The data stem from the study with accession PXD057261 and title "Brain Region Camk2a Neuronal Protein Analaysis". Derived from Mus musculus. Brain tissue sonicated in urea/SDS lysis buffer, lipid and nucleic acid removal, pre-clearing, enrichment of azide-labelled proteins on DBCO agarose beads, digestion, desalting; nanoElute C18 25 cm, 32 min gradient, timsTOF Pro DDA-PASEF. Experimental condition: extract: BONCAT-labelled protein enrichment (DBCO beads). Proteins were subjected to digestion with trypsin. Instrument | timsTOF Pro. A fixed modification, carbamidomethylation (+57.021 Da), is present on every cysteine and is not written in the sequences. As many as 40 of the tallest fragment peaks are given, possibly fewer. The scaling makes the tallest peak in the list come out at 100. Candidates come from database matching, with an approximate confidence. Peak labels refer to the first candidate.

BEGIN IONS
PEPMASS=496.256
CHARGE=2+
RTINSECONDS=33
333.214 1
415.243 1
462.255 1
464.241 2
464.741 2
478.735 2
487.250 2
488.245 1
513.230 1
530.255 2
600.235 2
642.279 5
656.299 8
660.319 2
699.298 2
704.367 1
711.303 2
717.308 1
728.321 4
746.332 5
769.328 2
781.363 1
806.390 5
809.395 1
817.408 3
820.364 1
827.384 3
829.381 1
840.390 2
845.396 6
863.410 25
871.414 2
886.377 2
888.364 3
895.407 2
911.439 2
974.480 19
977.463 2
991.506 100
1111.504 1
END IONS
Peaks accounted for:
| m/z | ion |
|---|---|
| 333.214 | y3+ +SVK |
| 462.255 | y4+ +E |
| 806.390 | y7+ +SEQ |
| 863.410 | y8+ +G |
| 530.255 | b5+ |
| 746.332 | b7+ +ES |
| 845.396 | b8+ +V |
| 513.230 | b5-NH3+ |
| 642.279 | b6-NH3+ |
| 728.321 | b7-H2O+ |
| 827.384 | b8-H2O+ |
| 817.408 | a8+ |
| 487.250 | p-H2O++ |
| 991.506 | p+ |
Top hit: KGSEQESVK [firm, 99%]
Mods: none
Molecular formula: C40H70N12O17
Calculated mass: 990.4982 Da
Matched intensity: 71%
Bond coverage: 6 of 8
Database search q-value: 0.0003
Protein match: cAMP-dependent protein kinase catalytic subunit alpha (Prkaca, P05132)
Protein positions: 9-17
Organism: Mus musculus
Precursor neutral mass: 990.497 Da